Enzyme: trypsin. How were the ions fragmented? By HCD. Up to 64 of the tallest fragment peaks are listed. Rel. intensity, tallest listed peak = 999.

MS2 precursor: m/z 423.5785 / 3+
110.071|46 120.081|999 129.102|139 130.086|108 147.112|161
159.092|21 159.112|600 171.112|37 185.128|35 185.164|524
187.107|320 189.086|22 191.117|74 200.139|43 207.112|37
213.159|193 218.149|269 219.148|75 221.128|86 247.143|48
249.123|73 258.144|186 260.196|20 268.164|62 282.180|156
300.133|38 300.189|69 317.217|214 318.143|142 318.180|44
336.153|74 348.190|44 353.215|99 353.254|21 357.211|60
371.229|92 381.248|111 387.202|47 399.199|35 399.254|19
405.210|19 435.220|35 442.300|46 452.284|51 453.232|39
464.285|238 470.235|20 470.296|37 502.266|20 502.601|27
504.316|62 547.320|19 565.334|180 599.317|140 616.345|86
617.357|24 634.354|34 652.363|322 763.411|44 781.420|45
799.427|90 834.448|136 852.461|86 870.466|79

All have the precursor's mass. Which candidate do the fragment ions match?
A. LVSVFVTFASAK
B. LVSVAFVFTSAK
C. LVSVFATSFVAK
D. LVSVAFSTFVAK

The answer is D, LVSVAFSTFVAK.

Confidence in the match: almost certain
Identified fragments:
  120.081 immonium F
  129.102 y1-H2O
  130.086 y1-NH3
  147.112 y1
  159.112 y3^2
  171.112 int(VA)
  185.164 a2
  187.107 int(VS)
  189.086 int(ST)
  200.139 y2-H2O
  213.159 b2
  218.149 y2
  219.148 int(FV-CO)
  221.128 int(TF-CO)
  247.143 int(FV)
  249.123 int(TF)
  258.144 int(SVA)
  282.180 b3-H2O
  300.189 b3
  317.217 y3
  318.143 int(FST-H2O)
  318.180 int(VAF)
  336.153 int(FST)
  348.190 int(TFV)
  357.211 int(VSVA)
  381.248 b4-H2O
  399.254 b4
  405.210 int(SVAF)
  435.220 int(STFV)
  442.300 a5
  452.284 b5-H2O
  464.285 y4
  470.296 b5
  547.320 y5-H2O
  565.334 y5
  617.357 b6
  634.354 y6-H2O
  652.363 y6
  781.420 y7-H2O
  799.427 y7
  852.461 y8-H2O
  870.466 y8